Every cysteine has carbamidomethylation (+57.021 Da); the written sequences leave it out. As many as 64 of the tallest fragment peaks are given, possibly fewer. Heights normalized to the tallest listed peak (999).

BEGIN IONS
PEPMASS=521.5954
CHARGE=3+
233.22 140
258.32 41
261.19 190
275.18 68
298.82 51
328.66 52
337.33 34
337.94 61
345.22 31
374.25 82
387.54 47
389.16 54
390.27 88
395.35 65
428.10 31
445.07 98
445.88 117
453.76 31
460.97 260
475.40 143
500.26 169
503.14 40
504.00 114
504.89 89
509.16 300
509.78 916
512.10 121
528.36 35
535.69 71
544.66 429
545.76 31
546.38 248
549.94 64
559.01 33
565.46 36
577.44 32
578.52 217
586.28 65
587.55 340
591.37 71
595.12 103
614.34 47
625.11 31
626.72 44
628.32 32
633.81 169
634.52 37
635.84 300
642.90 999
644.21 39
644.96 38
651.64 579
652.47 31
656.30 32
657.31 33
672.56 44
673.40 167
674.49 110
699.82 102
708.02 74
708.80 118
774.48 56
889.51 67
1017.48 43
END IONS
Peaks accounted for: 275.18 -> y2+; 374.25 -> y3+; 475.40 -> y4+; 546.38 -> y5+; 674.49 -> y6+; 395.35 -> y7++; 445.88 -> y8++; 559.01 -> y10++; 587.55 -> y11++; 651.64 -> y12++; 261.19 -> b2+; 390.27 -> b3+; 673.40 -> b6+; 774.48 -> b7+; 889.51 -> b8+; 1017.48 -> b9+; 509.16 -> b9++; 544.66 -> b10++; 528.36 -> y5-H2O+; 578.52 -> y11-H2O++; 642.90 -> y12-H2O++; 500.26 -> b9-H2O++; 635.84 -> b12-H2O++; 233.22 -> a2+; 708.80 -> b13++ or y13++
Best match: FLQ(+0.98)GPETDQATVQK, probability 80%
Observed mass: 1561.764 Da

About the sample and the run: The material is from Arabidopsis thaliana. Sample details: material: recombinant phototropin2 protein. Protease used: trypsin. Data were collected on LTQ Orbitrap. Fragment m/z values are accurate only to about 0.5.